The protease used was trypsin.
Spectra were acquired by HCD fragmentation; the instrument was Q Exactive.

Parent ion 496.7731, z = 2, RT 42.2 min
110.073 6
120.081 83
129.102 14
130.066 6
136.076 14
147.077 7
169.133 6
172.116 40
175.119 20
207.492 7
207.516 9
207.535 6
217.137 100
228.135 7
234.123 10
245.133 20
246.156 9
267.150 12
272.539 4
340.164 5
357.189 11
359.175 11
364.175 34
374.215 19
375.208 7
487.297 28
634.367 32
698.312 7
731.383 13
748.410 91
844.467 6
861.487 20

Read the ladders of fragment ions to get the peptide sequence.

The precursor ion (m/z 496.7731, charge 2+) has a neutral mass of 991.532 Da.

The y series goes from the C-terminus, and its starting value is water plus a proton (19.018):
y1 175.119: +156.101 = R
y2 246.156: +71.037 = A
y3 374.215: +128.059 = Q
y4 487.297: +113.082 = L/I
y5 634.367: +147.070 = F
y6 748.410: +114.043 = N
y7 861.487: +113.077 = L/I
Last y ion to whole peptide (MH+): 131.05 = M

From a start of one proton (1.007), the b ions read from the N-terminal end:
b2 245.133: +244.126 = tentatively F + P, or L/I + M, order unknown
b3 359.175: +114.042 = N

The matching peptide is MLNFLQAR; 991.527 Da is its calculated mass. The steps do not tell L from I, so the letters chosen there are not shown by the ladders.

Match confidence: 99%
Annotation: [(217.137, "a2"), (748.410, "y6"), (120.081, "imm(F)"), (634.367, "y5"), (487.297, "y4"), (245.133, "b2"), (861.487, "y7"), (175.119, "y1"), (374.215, "y3"), (731.383, "y6-NH3"), (357.189, "y3-NH3"), (359.175, "b3"), (246.156, "y2"), (228.135, "int(LN)"), (844.467, "y7-NH3")]